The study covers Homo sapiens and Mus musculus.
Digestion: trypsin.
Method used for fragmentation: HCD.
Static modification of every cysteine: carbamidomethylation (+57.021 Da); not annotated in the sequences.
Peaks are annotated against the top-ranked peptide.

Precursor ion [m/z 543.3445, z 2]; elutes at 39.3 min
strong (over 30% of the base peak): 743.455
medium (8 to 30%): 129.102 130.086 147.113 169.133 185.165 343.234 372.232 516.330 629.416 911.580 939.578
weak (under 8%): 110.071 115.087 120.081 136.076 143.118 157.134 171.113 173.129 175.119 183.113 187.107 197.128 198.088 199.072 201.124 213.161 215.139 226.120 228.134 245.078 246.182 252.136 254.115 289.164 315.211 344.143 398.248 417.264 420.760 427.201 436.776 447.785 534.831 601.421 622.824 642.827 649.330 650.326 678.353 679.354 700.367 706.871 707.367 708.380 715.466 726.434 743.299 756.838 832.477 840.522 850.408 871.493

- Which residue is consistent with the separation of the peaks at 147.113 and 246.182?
  The step is 99.069; valine (V) has residue mass 99.068 and matches it.

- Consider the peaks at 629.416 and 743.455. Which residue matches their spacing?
  The gap amounts to 114.039; the matching residue is asparagine (N) at residue mass 114.043.

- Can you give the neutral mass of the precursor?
  Take the m/z, subtract 1.00728, multiply what remains by 2, and you get 1084.674 Da.

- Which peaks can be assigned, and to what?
  immonium F 120.081 | y1-18 129.102 | y1-17 130.086 | y1 147.113 | int. PV-28 169.133 | int. LV-28 185.165 | int. PV 197.128 | int. LV 213.161 | int. LN 228.134 | y2 246.182 | b5^2 315.211 | y3 343.234 | b6^2 372.232 | b3 417.264 | b7^2 420.760 | b4 516.330 | precursor-17^2 534.831 | a5 601.421 | b5 629.416 | a6 715.466 | b6-17 726.434 | b6 743.455 | b7 840.522 | a8 911.580 | b8 939.578

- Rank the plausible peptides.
  RFLVLNPVK
Estimated probability: 0.99

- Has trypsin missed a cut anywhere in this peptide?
  Uncut after R1; total 1.

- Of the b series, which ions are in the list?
  b3, b4, b5, b6, b7 and b8.

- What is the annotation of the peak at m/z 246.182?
  m/z: 246.182 | Ion: y2 | Description: the last 2 residues (VK), charge 1+